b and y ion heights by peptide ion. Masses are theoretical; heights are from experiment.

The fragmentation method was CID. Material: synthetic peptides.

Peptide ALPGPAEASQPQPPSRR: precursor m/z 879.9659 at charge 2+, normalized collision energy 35
282.181 2 b3
331.220 3 y2
339.203 5 b4
418.252 2 y3
436.255 3 b5
483.267 5 y8(2+)
507.293 9 b6
515.305 10 y4
526.783 12 y9(2+)
562.302 165 y10(2+)
612.358 79 y5
626.823 6 y11(2+)
636.335 27 b7
662.342 10 y12(2+)
707.372 13 b8
710.868 89 y13(2+)
739.379 56 y14(2+)
740.416 8 y6
787.905 999 y15(2+)
792.910 25 b16(2+)
794.404 19 b9
837.469 87 y7
844.447 67 y16(2+)
922.463 27 b10
965.528 14 y8
1019.516 9 b11
1052.560 18 y9
1123.597 72 y10
1147.574 40 b12
1244.627 7 b13
1252.639 11 y11
1323.676 4 y12
1341.680 2 b14
1420.729 12 y13
1428.712 2 b15
1477.751 15 y14
1574.803 11 y15
1584.813 76 b16

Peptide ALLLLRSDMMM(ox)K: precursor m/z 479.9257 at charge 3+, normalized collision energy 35
147.113 3 y1
185.128 227 b2
213.098 4 y3(2+)
278.618 1 y4(2+)
294.148 3 y2
298.213 120 b3
336.132 1 y5(2+)
340.745 86 b6(2+)
379.648 4 y6(2+)
384.261 13 b7(2+)
411.297 66 b4
425.189 5 y3
441.774 24 b8(2+)
457.698 77 y7(2+)
507.294 2 b9(2+)
524.381 19 b5
556.229 26 y4
570.782 411 y9(2+)
572.815 6 b10(2+)
627.324 999 y10(2+)
646.332 2 b11(2+)
671.256 7 y5
680.482 4 b6
683.866 56 y11(2+)
758.288 52 y6
767.514 1 b7
882.541 1 b8
914.389 1 y7
1013.581 1 b9

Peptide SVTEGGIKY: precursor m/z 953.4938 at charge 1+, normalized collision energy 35
288.155 145 b3
310.176 371 y2
417.198 60 b4
423.260 149 y3
474.219 47 b5
480.282 209 y4
531.241 403 b6
537.303 962 y5
644.325 609 b7
666.346 407 y6
767.393 999 y7
772.420 190 b8
866.462 38 y8

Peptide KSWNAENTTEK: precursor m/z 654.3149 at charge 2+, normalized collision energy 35
216.134 51 b2
276.155 68 y2
294.150 2 b5(2+)
358.672 3 b6(2+)
361.172 1 y6(2+)
377.203 94 y3
402.214 58 b3
415.693 4 b7(2+)
466.217 14 b8(2+)
478.251 110 y4
516.257 42 b4
546.751 22 y9(2+)
587.294 74 b5
590.267 14 y10(2+)
592.294 286 y5
716.336 110 b6
721.336 335 y6
792.373 429 y7
830.379 48 b7
906.416 422 y8
931.427 59 b8
1032.474 103 b9
1092.496 523 y9
1161.517 321 b10
1179.528 999 y10

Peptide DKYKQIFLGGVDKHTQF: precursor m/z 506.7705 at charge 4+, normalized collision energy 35
166.086 215 y1
179.101 1 b4(3+)
204.100 3 b3(2+)
221.787 6 b5(3+)
244.129 26 b2
259.129 11 y6(3+)
259.482 11 b6(3+)
268.147 15 b4(2+)
292.152 26 y7(3+)
294.145 29 y2
308.504 16 b7(3+)
311.159 15 y8(3+)
330.677 235 y5(2+)
332.177 28 b5(2+)
346.199 10 b8(3+)
365.206 31 b9(3+)
367.861 37 y10(3+)
384.213 29 b10(3+)
388.719 102 b6(2+)
395.193 49 y3
407.193 41 b3
416.884 58 y11(3+)
417.236 58 b11(3+)
437.725 107 y7(2+)
454.579 232 y12(3+)
455.578 35 b12(3+)
462.253 152 b7(2+)
466.235 676 y8(2+)
494.746 359 y9(2+)
497.265 178 y13(3+)
498.277 999 b13(3+)
518.795 118 b8(2+)
532.251 71 y4
535.287 88 b4
539.963 37 y14(3+)
543.963 93 b14(3+)
551.288 177 y10(2+)
575.816 195 b10(2+)
577.646 208 b15(3+)
594.318 234 y15(3+)
620.332 444 b16(3+)
624.822 427 y11(2+)
625.351 427 b11(2+)
637.016 36 y16(3+)
660.346 48 y5
663.346 69 b5
681.364 159 y12(2+)
682.864 163 b12(2+)
745.394 35 y13(2+)
746.912 21 b13(2+)
775.373 69 y6
776.430 73 b6
809.441 26 y14(2+)
815.441 13 b14(2+)
865.965 19 b15(2+)
874.442 11 y7
923.499 23 b7
931.463 5 y8
988.485 19 y9
1036.583 7 b8
1093.604 2 b9
1101.569 2 y10
1150.625 1 b10
1248.637 1 y11
1364.721 1 b12

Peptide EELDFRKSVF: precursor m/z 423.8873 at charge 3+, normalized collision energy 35
166.086 118 y1
259.092 16 b2
265.155 3 y2
318.695 47 y5(2+)
352.187 7 y3
372.177 4 b3
392.229 758 y6(2+)
395.690 46 b6(2+)
449.743 999 y7(2+)
459.738 2 b7(2+)
480.282 12 y4
487.203 68 b4
503.254 7 b8(2+)
506.285 338 y8(2+)
552.788 40 b9(2+)
634.272 20 b5
636.383 4 y5
790.373 1 b6
898.478 1 y7

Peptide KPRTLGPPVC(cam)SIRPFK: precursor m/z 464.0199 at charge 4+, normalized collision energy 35
147.113 41 y1
161.773 3 b4(3+)
183.117 19 y4(3+)
196.121 2 y3(2+)
199.467 12 b5(3+)
218.475 6 b6(3+)
226.155 17 b2
242.156 8 b4(2+)
274.171 10 y4(2+)
283.176 8 b8(3+)
294.181 23 y2
298.698 23 b5(2+)
303.165 12 y7(3+)
316.199 8 b9(3+)
327.208 74 b6(2+)
330.713 14 y5(2+)
336.188 9 y8(3+)
368.539 39 y9(3+)
369.543 20 b10(3+)
374.229 52 y6(2+)
375.735 189 b7(2+)
382.256 17 b3
391.234 99 y3
398.553 16 b11(3+)
400.890 426 y10(3+)
419.897 65 y11(3+)
424.261 88 b8(2+)
436.248 33 b12(3+)
454.245 123 y7(2+)
457.592 175 y12(3+)
473.795 70 b9(2+)
483.304 34 b4
488.282 66 b13(3+)
491.275 16 y13(3+)
503.779 74 y8(2+)
520.633 24 b14(3+)
543.308 106 y14(3+)
547.335 80 y4
552.305 999 y9(2+)
596.388 56 b5
597.327 41 b11(2+)
600.832 282 y10(2+)
629.342 153 y11(2+)
653.409 70 b6
660.419 57 y5
685.884 24 y12(2+)
736.408 33 y13(2+)
747.451 122 y6
750.462 9 b7
780.446 18 b14(2+)
814.459 2 y14(2+)
847.515 1 b8
907.482 101 y7
946.583 1 b9
1006.550 13 y8
1103.603 13 y9
1106.614 4 b10

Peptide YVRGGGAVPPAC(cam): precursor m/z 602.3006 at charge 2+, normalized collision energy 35
179.048 11 y1
250.086 9 y2
263.139 10 b2
331.174 5 b7(2+)
347.138 23 y3
419.240 18 b3
444.191 999 y4
471.235 9 y10(2+)
477.761 20 b10(2+)
513.280 26 b11(2+)
520.769 37 y11(2+)
533.283 10 b5
543.260 25 y5
590.305 57 b6
614.297 5 y6
661.342 14 b7
671.318 4 y7
760.410 940 b8
785.361 4 y9
857.463 34 b9
941.462 40 y10
1025.553 37 b11
1040.531 9 y11

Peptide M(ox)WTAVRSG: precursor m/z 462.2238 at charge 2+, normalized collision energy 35
163.071 21 y2
245.143 3 y5(2+)
295.666 4 y6(2+)
319.172 297 y3
334.122 740 b2
381.192 143 b6(2+)
388.706 34 y7(2+)
418.241 264 y4
424.708 98 b7(2+)
435.170 169 b3
489.278 469 y5
506.207 50 b4
590.326 999 y6
605.275 109 b5
761.376 40 b6
776.405 71 y7

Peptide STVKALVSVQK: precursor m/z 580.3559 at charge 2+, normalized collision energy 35
189.087 16 b2
244.147 7 b5(2+)
275.171 63 y2
280.674 2 y5(2+)
288.155 11 b3
300.689 4 b6(2+)
337.216 3 y6(2+)
350.224 4 b7(2+)
374.240 66 y3
393.740 14 b8(2+)
416.250 50 b4
436.782 245 y8(2+)
443.274 18 b9(2+)
461.272 365 y4
486.316 255 y9(2+)
487.287 158 b5
507.303 17 b10(2+)
536.840 71 y10(2+)
560.340 283 y5
600.372 99 b6
673.424 413 y6
699.440 208 b7
744.461 999 y7
786.472 90 b8
872.556 311 y8
885.540 111 b9
971.625 71 y9
1013.599 124 b10

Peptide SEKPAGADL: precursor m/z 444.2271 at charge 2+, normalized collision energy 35
132.102 63 y1
217.082 393 b2
247.129 430 y2
285.648 1 b6(2+)
318.166 17 y3
321.166 10 b7(2+)
336.190 2 y7(2+)
345.177 79 b3
375.187 61 y4
378.680 659 b8(2+)
400.711 14 y8(2+)
442.230 1 b4
513.267 93 b5
543.277 357 y6
570.288 43 b6
641.325 512 b7
671.372 999 y7
756.352 565 b8
800.415 9 y8

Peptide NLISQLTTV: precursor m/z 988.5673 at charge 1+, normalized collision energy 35
320.182 5 y3
341.218 110 b3
428.250 21 b4
433.266 14 y4
556.309 174 b5
561.324 88 y5
648.356 270 y6
669.393 999 b6
761.440 108 y7
770.441 825 b7
871.488 986 b8
874.524 22 y8

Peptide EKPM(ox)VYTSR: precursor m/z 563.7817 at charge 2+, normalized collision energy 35
175.119 7 y1
258.145 14 b2
262.151 17 y2
263.635 2 y4(2+)
301.154 1 b5(2+)
355.198 5 b3
363.199 55 y3
386.687 3 y6(2+)
433.210 1 b7(2+)
435.213 999 y7(2+)
499.260 127 y8(2+)
502.233 5 b4
526.262 124 y4
601.301 16 b5
625.330 84 y5
764.365 6 b6
772.366 39 y6
865.412 3 b7
869.419 970 y7
952.444 5 b8
997.514 1 y8

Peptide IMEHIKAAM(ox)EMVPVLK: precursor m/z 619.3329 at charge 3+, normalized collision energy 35
245.132 91 b2
256.120 2 b4(2+)
260.197 64 y2
278.197 7 y5(2+)
359.265 38 y3
374.174 46 b3
408.238 19 y7(2+)
412.228 18 b7(2+)
456.318 196 y4
481.756 25 y8(2+)
511.233 115 b4
517.275 67 y9(2+)
521.265 41 b9(2+)
552.793 48 y10(2+)
555.386 168 y5
585.786 110 b10(2+)
624.317 53 b5
651.306 112 b11(2+)
673.383 216 y12(2+)
686.427 137 y6
700.840 127 b12(2+)
741.912 486 y13(2+)
749.367 107 b13(2+)
752.412 75 b6
798.901 211 b14(2+)
806.433 999 y14(2+)
815.470 152 y7
823.449 47 b7
855.443 81 b15(2+)
871.954 188 y15(2+)
894.487 42 b8
962.505 30 y8
1033.542 18 y9
1041.522 22 b9
1104.579 20 y10
1170.565 3 b10
1232.674 23 y11
1301.605 2 b11
1400.673 26 b12